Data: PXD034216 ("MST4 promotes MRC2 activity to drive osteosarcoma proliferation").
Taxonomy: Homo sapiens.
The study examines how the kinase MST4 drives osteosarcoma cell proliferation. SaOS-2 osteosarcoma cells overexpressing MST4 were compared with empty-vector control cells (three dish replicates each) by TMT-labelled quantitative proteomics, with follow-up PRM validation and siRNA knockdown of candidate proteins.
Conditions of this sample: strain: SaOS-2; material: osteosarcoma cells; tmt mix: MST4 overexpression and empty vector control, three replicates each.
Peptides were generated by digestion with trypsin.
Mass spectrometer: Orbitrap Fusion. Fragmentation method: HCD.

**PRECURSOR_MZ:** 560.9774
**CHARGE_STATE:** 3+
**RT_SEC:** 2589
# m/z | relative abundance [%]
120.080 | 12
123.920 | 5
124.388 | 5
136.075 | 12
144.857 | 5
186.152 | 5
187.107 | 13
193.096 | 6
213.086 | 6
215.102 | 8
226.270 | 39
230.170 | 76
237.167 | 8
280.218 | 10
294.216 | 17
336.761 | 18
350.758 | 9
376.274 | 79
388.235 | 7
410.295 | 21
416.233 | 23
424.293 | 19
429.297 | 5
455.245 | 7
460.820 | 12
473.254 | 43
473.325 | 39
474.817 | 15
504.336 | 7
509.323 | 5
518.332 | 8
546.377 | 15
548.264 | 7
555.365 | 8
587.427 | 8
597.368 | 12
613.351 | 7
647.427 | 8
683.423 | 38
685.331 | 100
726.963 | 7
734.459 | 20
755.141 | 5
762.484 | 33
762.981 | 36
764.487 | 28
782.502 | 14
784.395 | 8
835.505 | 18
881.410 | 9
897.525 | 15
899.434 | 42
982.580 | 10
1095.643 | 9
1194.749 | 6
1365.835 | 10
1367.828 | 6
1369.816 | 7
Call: (+229.16)-GEGPDVDVN(-17.03)LPK(+229.16) [0.75] / something else [0.25]
Neutral mass: 1679.910 Da
What each peak is: 685.331 -> b5, 376.274 -> y1, 230.170 -> intact tag, 473.254 -> b3, 899.434 -> b7, 473.325 -> y2, 683.423 -> y4, 416.233 -> b2, 897.525 -> y6, 782.502 -> y5, 187.107 -> internal DV-CO, 881.410 -> b7-H2O, 237.167 -> y2 2+, 784.395 -> b6, 215.102 -> internal DV, 455.245 -> b3-H2O, 388.235 -> a2, 213.086 -> internal PD